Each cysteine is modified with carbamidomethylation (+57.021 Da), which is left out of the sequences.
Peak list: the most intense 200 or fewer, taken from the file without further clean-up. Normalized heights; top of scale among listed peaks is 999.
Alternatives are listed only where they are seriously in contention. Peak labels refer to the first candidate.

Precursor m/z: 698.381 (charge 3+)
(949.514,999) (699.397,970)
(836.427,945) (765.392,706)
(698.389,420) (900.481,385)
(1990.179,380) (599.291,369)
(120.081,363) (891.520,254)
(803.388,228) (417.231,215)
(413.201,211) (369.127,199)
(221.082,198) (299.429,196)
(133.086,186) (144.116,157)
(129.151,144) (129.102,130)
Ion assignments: 765.39 -> y6, 836.43 -> y7, 949.51 -> y8, 129.10 -> y1-H2O, 803.39 -> b8-H2O, 120.08 -> Imm-F
Peptide call: GFTAETLTPLILATQNQFK
P(correct): 60%
Runners-up: something else 40%

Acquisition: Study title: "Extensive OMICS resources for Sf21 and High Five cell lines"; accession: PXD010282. The study's record names Spodoptera frugiperda and Trichoplusia ni. The sample: strain: High Five; material: cells; extract: tryptic peptides, high pH reversed-phase prefractionated; method: MaxQuant Andromeda peak list, HCD FTMS. Cleaved with trypsin. Fragment peaks have been charge-reduced to 1+ wherever their charge could be determined.